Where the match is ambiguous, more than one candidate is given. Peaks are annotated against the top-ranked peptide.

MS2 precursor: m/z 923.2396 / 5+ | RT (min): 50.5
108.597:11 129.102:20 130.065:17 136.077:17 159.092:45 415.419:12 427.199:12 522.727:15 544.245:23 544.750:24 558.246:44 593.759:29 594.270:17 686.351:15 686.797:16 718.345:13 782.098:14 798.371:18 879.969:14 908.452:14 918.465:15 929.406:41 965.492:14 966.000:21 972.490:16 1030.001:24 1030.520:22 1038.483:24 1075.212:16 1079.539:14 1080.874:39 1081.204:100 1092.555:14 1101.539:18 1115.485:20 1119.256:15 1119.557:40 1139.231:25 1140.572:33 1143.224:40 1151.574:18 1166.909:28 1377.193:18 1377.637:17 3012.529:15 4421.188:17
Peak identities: y28^3+ iso1 = 1081.204, imm W = 159.092, b9^2+ = 558.246, b8 = 929.406, y28^3+ = 1080.874, b10^2+ = 593.759, y18^2+ = 1030.001, y9 = 1038.483, y17^2+ iso1 = 966.000, y1-H2O = 129.102, b9 = 1115.485, b7 = 798.371, y10 = 1151.574, imm Y = 136.077, b12^2+ = 686.797, y16^2+ = 908.452, y15^2+ = 879.969, y19^2+ = 1079.539, y17^2+ = 965.492, y12^2+ = 718.345
Potential peptides:
* APMVHDFMWAADPDYIHDTLQVENGPLLHFLYQGDDAEIK [90%]
Mods: none; Error: +2.2 ppm; Share of listed intensity explained: 52%; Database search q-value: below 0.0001; Protein match: Peptidase M1 membrane alanine aminopeptidase (Celly_1304, F0RH91); Location: 259-298; Taxon: Cellulophaga lytica; Observed mass: 4611.162 Da

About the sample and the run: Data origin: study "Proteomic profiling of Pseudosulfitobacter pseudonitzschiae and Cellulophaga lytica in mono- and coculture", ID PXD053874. Species listed for the study: Cellulophaga lytica and Pseudosulfitobacter pseudonitzschiae. Sample conditions: material: cells from agar colonies; medium: RMAR agar (1.2% agar). Proteins were digested with trypsin. MS instrument: Orbitrap Exploris 480 | fragmentation: HCD.